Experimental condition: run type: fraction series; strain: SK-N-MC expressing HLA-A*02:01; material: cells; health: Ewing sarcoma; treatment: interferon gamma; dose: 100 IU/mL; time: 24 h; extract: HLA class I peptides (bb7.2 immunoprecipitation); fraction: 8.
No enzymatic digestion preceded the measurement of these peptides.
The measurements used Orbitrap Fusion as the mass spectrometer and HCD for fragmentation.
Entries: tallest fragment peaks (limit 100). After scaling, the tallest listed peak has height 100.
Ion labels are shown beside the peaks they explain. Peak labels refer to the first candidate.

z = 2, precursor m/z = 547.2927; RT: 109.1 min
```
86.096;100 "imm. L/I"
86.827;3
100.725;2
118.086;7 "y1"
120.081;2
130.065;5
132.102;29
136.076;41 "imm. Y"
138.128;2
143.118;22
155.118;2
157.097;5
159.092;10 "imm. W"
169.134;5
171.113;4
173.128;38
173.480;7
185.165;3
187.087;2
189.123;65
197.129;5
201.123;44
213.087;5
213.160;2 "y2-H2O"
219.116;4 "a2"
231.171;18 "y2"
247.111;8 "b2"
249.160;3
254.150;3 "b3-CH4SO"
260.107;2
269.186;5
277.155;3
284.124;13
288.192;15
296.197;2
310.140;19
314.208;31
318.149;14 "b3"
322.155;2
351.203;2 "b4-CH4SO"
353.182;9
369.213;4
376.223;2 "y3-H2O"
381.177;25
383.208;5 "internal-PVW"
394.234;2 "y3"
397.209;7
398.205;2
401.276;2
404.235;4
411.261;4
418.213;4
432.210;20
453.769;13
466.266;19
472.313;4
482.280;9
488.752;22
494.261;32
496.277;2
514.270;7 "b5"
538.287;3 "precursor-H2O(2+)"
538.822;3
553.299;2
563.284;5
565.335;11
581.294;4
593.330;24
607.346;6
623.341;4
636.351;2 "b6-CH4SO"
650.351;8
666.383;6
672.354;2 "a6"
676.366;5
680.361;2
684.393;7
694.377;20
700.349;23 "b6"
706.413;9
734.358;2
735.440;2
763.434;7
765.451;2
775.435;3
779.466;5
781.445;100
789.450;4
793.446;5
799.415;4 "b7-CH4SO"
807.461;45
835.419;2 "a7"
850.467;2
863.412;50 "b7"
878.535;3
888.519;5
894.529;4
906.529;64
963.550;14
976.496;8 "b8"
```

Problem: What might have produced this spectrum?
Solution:
1. M(ox)VAPVWYLV 99%
Another precursor seems to contribute: SLLPPDALVGL [z=2] - y1 (132.102), y2 (189.123), b2 (201.123), y3 (288.192), b3 (314.208), y4 (401.276), b4 (411.261), y5 (472.313), b6 (623.341), y7 (684.393), b7 (694.377), y8 (781.445), b8 (807.461), y9 (894.529), b9 (906.529), b10 (963.550)